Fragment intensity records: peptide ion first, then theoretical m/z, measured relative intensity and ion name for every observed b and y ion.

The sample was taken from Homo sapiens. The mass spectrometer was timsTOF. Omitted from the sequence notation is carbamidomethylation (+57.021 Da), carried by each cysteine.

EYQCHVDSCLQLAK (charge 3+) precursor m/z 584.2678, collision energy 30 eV
218.150,53 "y2"
459.293,70 "y4"
572.377,100 "y5"
585.800,70 "y10^2"
665.816,91 "y11^2"
732.407,87 "y6"
819.439,50 "y7"
934.466,94 "y8"
1033.535,51 "y9"
1170.594,31 "y10"

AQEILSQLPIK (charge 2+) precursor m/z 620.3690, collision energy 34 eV
329.146,36 "b3"
357.250,100 "y3"
442.230,20 "b4"
470.334,22 "y4"
555.314,19 "b5"
598.392,8 "y5"
642.346,19 "b6"
685.424,43 "y6"
770.404,28 "b7"
798.508,61 "y7"
883.488,12 "b8"
911.592,69 "y8"
1040.635,48 "y9"

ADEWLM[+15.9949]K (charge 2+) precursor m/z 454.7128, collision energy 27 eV
294.148,87 "y2"
316.114,59 "b3"
407.232,100 "y3"
593.312,65 "y4"
615.277,48 "b5"
722.354,30 "y5"
762.313,29 "b6"
837.381,100 "y6"

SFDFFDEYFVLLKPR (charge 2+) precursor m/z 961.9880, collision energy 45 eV
235.108,41 "b2"
400.267,66 "y3"
626.435,100 "y5"
644.271,71 "b5"
872.572,77 "y7"
1035.635,56 "y8"

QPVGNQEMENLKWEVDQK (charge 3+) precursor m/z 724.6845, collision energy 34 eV
275.171,51 "y2"
489.267,51 "y4"
580.309,54 "y9^2"
618.309,24 "y5"
644.830,100 "y10^2"
710.350,48 "y11^2"
804.389,50 "y6"
838.901,60 "y13^2"
895.923,67 "y14^2"
924.433,69 "y15^2"
973.967,26 "y16^2"
1022.494,19 "y17^2"

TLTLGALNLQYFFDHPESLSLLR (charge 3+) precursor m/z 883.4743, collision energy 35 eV
557.329,57 "b6"
812.412,86 "y13^2"
876.441,58 "y14^2"
914.531,50 "y8"
990.005,65 "y16^2"
1046.547,100 "y17^2"
1082.065,85 "y18^2"
1110.576,67 "y19^2"
1166.616,23 "y10"
1167.118,42 "y20^2"
1217.642,79 "y21^2"

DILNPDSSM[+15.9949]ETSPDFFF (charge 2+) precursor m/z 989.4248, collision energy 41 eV
229.118,84 "b2"
313.155,81 "y2"
342.202,71 "b3"
456.245,63 "b4"
460.223,58 "y3"
553.298,25 "b5"
668.325,24 "b6"
672.303,100 "y5"
755.357,47 "b7"
759.335,39 "y6"
842.389,51 "b8"
860.383,67 "y7"
989.424,68 "b9"
989.425,50 "y8"
1118.467,96 "b10"
1219.515,53 "b11"
1223.493,41 "y10"
1306.547,34 "b12"
1518.626,19 "b14"
1522.604,31 "y13"

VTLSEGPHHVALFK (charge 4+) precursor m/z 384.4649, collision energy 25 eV
294.181,24 "y2"
407.265,50 "y3"
426.248,73 "y7^2"
478.302,39 "y4"
503.285,39 "y9^2"
577.371,68 "y5"
611.322,100 "y11^2"